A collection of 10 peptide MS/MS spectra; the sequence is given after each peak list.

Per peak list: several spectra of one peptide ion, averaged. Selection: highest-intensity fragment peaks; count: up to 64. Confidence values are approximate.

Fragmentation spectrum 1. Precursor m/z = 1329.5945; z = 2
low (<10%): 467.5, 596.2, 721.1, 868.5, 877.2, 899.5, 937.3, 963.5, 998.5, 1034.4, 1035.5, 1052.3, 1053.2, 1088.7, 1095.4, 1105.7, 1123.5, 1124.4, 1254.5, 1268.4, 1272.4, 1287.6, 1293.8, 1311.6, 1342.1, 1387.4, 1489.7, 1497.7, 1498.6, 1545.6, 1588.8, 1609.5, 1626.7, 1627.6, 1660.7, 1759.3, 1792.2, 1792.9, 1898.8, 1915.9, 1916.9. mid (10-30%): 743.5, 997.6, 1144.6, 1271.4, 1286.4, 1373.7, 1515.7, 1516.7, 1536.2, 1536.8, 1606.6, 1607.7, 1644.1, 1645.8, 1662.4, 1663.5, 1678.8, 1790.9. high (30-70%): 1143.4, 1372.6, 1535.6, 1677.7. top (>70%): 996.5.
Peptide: FGVSSDC[+57.0215]DIAAYTQFPGVFEEYR (very high)
Calculated mass: 2657.1744 Da
Ion assignments:
596.2  y4
743.5  y5 +F
899.5  y7 +GV
996.5  y8 +P
1143.4  y9 +F
1271.4  y10 +Q
1372.6  y11 +T
1535.6  y12 +Y
1606.6  y13 +A
1677.7  y14 +A
1790.9  y15 +I
1052.3  b10
1123.5  b11 +A
1286.4  b12 +Y
1387.4  b13 +T
1515.7  b14 +Q
1662.4  b15 +F
1915.9  b18 +PGV
1254.5  y10-NH3
1588.8  y13-H2O
1660.7  y14-NH3
963.5  b9-H2O
1034.4  b10-H2O
1268.4  b12-H2O
1497.7  b14-H2O
1898.8  b18-NH3
1095.4  a11
997.6  y8 isotope
1035.5  b10-H2O isotope
1053.2  b10 isotope
1124.4  b11 isotope
1144.6  y9 isotope
1272.4  y10 isotope
1287.6  b12 isotope
1373.7  y11 isotope
1516.7  b14 isotope
1607.7  y13 isotope
1663.5  b15 isotope
1678.8  y14 isotope
1916.9  b18 isotope

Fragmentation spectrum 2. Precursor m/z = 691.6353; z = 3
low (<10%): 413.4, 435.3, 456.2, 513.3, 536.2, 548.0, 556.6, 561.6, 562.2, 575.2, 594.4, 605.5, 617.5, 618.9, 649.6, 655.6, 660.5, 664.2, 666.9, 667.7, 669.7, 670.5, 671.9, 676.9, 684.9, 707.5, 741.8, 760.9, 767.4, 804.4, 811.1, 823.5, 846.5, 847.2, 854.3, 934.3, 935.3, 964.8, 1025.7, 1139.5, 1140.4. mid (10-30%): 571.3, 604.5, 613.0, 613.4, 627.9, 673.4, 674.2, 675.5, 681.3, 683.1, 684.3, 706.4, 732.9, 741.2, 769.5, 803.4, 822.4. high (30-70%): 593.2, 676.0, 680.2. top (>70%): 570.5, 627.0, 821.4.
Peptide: C[+39.9949]SVHHYSGNNIDLGTAC[+57.0215]GK (very high)
Calculated mass: 2071.8840 Da
Ion assignments:
435.3  y4
536.2  y5 +T
593.2  y6 +G
706.4  y7 +L
821.4  y8 +D
604.5  b5
767.4  b6 +Y
854.3  b7 +S
1139.5  b10 +GNN
570.5  b10++
627.0  b11++ +I
684.3  b12++ +D
741.2  b13++ +L
769.5  b14++ +G
803.4  y8-H2O
675.5  b12-H2O++
605.5  b5 isotope
707.5  y7 isotope
822.4  y8 isotope
1140.4  b10 isotope

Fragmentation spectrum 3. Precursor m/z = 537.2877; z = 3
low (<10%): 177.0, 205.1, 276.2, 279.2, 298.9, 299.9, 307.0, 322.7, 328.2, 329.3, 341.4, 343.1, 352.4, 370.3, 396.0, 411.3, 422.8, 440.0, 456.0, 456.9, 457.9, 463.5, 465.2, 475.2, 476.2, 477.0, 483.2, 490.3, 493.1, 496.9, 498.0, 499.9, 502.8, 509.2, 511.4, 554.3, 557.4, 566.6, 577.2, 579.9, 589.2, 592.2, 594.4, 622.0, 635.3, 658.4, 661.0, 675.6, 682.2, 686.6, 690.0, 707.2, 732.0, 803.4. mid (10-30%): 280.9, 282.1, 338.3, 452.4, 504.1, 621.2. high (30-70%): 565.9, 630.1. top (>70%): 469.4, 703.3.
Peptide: GFFQNLIDGFKPAR (very high)
Calculated mass: 1608.8413 Da
Ion assignments:
675.6  y6
338.3  y6++
452.4  y8++ +ID
509.2  y9++ +L
565.9  y10++ +N
630.1  y11++ +Q
703.3  y12++ +F
469.4  y12+++
205.1  b2 +GF
594.4  b5 +FQN
621.2  y11-H2O++
463.5  y12-H2O+++ or b4-NH3

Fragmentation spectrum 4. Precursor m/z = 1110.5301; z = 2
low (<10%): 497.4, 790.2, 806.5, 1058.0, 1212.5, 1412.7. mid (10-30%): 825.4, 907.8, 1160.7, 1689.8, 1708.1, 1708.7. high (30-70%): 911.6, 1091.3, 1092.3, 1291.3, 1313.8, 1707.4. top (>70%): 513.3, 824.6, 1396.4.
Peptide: C[+39.9949]DFFPSAVTTSLSPDVTPAPK (high)
Calculated mass: 2219.0456 Da
Ion assignments:
513.3  y5
824.6  y8 +PDV
911.6  y9 +S
1212.5  y12 +TSL
1313.8  y13 +T
1412.7  y14 +V
1396.4  b13
1708.1  b16 +PDV
806.5  y8-H2O
790.2  b7-H2O
1689.8  b16-H2O
907.8  y18++ or b8
825.4  y8 isotope

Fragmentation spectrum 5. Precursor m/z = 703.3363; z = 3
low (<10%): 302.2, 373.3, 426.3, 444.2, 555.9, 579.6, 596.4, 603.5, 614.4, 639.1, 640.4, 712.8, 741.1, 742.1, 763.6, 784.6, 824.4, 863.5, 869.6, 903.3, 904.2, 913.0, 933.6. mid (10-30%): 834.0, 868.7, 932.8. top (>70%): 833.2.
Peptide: DEGAAPSGFAPSFRGGFGRPQ (high)
Calculated mass: 2106.9872 Da
Ion assignments:
603.5  y11++
639.1  y12++ +A
741.1  y14++ +GF
784.6  y15++ +S
833.2  y16++ +P
555.9  y16+++
868.7  y17++ +A
579.6  y17+++
904.2  y18++ +A
373.3  b4
444.2  b5 +A
932.8  y19++ or b19++

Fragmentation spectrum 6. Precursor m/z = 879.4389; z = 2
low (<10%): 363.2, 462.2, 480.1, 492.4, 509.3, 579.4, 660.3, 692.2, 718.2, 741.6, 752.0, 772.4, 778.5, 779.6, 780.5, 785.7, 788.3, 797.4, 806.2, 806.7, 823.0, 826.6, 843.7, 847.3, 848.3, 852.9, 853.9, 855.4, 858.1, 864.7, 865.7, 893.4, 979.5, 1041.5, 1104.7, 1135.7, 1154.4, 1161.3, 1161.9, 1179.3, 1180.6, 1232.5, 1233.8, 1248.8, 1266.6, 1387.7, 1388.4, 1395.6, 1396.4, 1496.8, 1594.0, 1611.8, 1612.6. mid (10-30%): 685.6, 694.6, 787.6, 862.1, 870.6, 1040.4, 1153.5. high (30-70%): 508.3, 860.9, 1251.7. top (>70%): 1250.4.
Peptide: IAADHPLFNSLSETDK (very high)
Calculated mass: 1756.8632 Da
Ion assignments:
363.2  y3 +TDK
692.2  y6 +LSE
893.4  y8 +NS
1040.4  y9 +F
1153.5  y10 +L
1250.4  y11 +P
1387.7  y12 +H
694.6  y12++
752.0  y13++ +D
787.6  y14++ +A
823.0  y15++ +A
508.3  b5
718.2  b7 +PL
979.5  b9 +FN
1266.6  b12 +SLS
1395.6  b13 +E
1496.8  b14 +T
1611.8  b15 +D
1232.5  y11-H2O
685.6  y12-H2O++
847.3  b8-H2O
480.1  a5
870.6  precursor-H2O++
509.3  b5 isotope
1041.5  y9 isotope
1154.4  y10 isotope
1396.4  b13 isotope

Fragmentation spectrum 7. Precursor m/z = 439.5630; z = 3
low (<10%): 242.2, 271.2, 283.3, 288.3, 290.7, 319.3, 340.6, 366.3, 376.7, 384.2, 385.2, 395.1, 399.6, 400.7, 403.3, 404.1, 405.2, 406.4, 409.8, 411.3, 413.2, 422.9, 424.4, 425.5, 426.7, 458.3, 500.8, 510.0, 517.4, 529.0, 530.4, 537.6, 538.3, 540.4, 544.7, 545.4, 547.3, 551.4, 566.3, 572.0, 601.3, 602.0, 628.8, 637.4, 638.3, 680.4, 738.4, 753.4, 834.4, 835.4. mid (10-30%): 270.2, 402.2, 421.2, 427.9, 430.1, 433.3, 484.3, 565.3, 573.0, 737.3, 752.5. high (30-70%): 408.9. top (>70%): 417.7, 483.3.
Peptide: HFVVPGDYNLR (very high)
Calculated mass: 1315.6673 Da
Ion assignments:
402.2  y3 +NLR
565.3  y4 +Y
283.3  y4++
680.4  y5 +D
737.3  y6 +G
834.4  y7 +P
417.7  y7++
483.3  b4
290.7  b5++ +P
637.4  b6 +G
752.5  b7 +D
376.7  b7++
270.2  y2-H2O
547.3  y4-H2O
408.9  y7-H2O++
484.3  b4 isotope
566.3  y4 isotope
738.4  y6 isotope
753.4  b7 isotope
835.4  y7 isotope

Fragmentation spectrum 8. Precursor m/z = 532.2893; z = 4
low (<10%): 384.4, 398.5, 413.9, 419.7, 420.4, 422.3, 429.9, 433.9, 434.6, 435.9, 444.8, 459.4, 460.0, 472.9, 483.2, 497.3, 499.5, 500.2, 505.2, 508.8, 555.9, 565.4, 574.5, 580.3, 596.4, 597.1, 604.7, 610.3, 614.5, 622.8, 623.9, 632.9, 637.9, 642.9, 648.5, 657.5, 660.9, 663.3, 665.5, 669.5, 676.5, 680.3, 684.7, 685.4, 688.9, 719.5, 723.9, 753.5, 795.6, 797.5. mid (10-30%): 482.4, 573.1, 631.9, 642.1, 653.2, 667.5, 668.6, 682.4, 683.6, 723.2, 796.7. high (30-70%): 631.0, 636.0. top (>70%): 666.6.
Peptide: AHNVLFIADEVQTGVARTGK (very high)
Calculated mass: 2125.1280 Da
Ion assignments:
631.0  y12++
666.6  y13++ +A
444.8  y13+++
723.2  y14++ +I
796.7  y15++ +F
422.3  b4
682.4  b6 +LF
795.6  b7 +I
398.5  b7++
433.9  b8++ +A
482.4  y14+++ or b9-H2O++
683.6  b6 isotope

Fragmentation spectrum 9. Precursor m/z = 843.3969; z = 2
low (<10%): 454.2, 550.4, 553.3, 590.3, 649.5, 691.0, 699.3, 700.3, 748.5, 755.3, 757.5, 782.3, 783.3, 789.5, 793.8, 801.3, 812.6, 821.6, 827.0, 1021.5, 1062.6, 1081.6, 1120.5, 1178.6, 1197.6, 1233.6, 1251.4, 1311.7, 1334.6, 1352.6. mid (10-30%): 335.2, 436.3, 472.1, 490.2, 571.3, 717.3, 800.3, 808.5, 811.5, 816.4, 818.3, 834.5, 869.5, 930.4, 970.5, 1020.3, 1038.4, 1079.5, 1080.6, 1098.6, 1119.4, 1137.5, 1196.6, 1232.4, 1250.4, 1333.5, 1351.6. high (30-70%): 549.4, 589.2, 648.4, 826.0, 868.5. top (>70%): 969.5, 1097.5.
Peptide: GDDSDVQTGYVLTSTK (very high)
Calculated mass: 1684.7792 Da
Ion assignments:
335.2  y3 +STK
436.3  y4 +T
549.4  y5 +L
648.4  y6 +V
811.5  y7 +Y
868.5  y8 +G
969.5  y9 +T
1097.5  y10 +Q
1196.6  y11 +V
1311.7  y12 +D
757.5  y14++ +DS
490.2  b5
589.2  b6 +V
717.3  b7 +Q
818.3  b8 +T
1038.4  b10 +GY
1137.5  b11 +V
1351.6  b13 +LT
1079.5  y10-H2O
1178.6  y11-H2O
691.0  y13-H2O++
748.5  y14-H2O++
472.1  b5-H2O
571.3  b6-H2O
699.3  b7-H2O
800.3  b8-H2O
1020.3  b10-H2O
1119.4  b11-H2O
1333.5  b13-H2O
834.5  precursor-H2O++
550.4  y5 isotope
590.3  b6 isotope
649.5  y6 isotope
812.6  y7 isotope
869.5  y8 isotope
970.5  y9 isotope
1098.6  y10 isotope
1197.6  y11 isotope
1352.6  b13 isotope

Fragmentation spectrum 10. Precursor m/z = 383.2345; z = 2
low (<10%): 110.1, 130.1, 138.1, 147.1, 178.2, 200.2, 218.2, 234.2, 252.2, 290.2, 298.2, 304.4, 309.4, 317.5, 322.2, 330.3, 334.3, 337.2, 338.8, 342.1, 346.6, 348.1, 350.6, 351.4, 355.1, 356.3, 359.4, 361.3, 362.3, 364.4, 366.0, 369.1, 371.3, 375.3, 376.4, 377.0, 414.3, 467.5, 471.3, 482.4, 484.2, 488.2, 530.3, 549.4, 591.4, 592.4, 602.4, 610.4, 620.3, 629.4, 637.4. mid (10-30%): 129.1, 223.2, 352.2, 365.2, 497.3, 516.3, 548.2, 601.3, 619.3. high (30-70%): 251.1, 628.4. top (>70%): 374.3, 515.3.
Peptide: HLTPVAK (very high)
Calculated mass: 764.4545 Da
Ion assignments:
147.1  y1 +K
218.2  y2 +A
414.3  y4 +PV
515.3  y5 +T
628.4  y6 +L
251.1  b2 +HL
352.2  b3 +T
548.2  b5 +PV
619.3  b6 +A
129.1  y1-H2O
497.3  y5-H2O
610.4  y6-H2O
530.3  b5-H2O
601.3  b6-H2O
223.2  a2
374.3  precursor-H2O++
516.3  y5 isotope
602.4  b6-H2O isotope
620.3  b6 isotope
629.4  y6 isotope

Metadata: Sample source (organism): Schizosaccharomyces pombe. Peptide fragmentation: CID. Low-resolution MS/MS; allow 0.5 m/z on fragment masses.